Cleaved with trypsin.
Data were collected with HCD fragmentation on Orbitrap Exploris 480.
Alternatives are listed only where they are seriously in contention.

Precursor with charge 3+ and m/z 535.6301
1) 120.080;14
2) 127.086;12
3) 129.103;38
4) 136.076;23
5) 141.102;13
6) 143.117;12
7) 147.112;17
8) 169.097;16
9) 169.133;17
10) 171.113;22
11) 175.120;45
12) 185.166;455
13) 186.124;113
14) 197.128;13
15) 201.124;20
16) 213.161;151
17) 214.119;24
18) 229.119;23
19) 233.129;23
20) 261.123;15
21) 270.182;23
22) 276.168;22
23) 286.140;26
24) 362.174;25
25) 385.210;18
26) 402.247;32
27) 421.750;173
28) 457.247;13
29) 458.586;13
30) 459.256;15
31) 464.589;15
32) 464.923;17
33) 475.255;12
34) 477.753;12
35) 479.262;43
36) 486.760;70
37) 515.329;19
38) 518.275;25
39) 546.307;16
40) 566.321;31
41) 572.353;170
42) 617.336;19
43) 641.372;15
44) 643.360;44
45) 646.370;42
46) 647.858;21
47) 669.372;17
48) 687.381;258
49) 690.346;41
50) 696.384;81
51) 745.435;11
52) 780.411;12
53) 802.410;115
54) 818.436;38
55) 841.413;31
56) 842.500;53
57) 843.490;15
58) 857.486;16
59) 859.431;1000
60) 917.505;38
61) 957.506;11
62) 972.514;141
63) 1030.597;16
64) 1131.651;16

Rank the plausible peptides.
1. NVPYTIVKGDLETR: 99%

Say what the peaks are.
m/z 687.381: y12-H2O^2
m/z 186.124: a2
m/z 696.384: y12^2
m/z 175.120: y1
m/z 690.346: y6
m/z 818.436: y7
m/z 917.505: y8
m/z 566.321: y10^2
m/z 286.140: internal GDL
m/z 362.174: internal PYT
m/z 214.119: b2
m/z 136.076: imm. Y
m/z 276.168: y2
m/z 647.858: y11^2
m/z 464.923: y12^3 iso1
m/z 1030.597: y9
m/z 1131.651: y10
m/z 459.256: y8^2
m/z 464.589: y12^3
m/z 475.255: internal PYTI